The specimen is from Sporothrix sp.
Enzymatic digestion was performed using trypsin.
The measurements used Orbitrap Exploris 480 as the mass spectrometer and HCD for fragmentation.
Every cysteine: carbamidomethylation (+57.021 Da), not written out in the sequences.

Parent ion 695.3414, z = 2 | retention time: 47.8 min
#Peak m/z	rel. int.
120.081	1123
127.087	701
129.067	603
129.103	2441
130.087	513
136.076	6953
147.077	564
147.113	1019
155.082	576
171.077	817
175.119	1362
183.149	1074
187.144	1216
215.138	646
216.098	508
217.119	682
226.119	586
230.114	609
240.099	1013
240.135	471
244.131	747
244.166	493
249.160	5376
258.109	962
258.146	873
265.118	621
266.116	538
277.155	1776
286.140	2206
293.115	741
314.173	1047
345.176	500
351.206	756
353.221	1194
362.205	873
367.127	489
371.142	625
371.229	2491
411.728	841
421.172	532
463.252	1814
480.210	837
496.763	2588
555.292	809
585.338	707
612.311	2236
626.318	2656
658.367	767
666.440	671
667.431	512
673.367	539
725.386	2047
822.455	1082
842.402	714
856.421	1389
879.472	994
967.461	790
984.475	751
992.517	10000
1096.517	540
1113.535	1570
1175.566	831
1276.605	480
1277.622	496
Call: LYEQMVYTNTK - 0.99
Mods: none; Molecular formula: C62H96N14O20S; Monoisotopic mass: 1388.6646 Da; Error: +2.6 ppm; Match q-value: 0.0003; Measured neutral mass: 1388.668 Da; Order not fixed by the main ion series: N9-T10
Fragment matches:
- y1-18, 129.103
- y1-17, 130.087
- immonium Y, 136.076
- y1, 147.113
- a2, 249.160
- b2, 277.155
- y3-17, 345.176
- y3, 362.205
- internal YEQ, 421.172
- y4, 463.252
- internal YTNT, 480.210
- y5, 626.318
- y6, 725.386
- y7, 856.421
- y8-17, 967.461
- y8, 984.475
- y9-17, 1096.517
- y9, 1113.535
- y10, 1276.605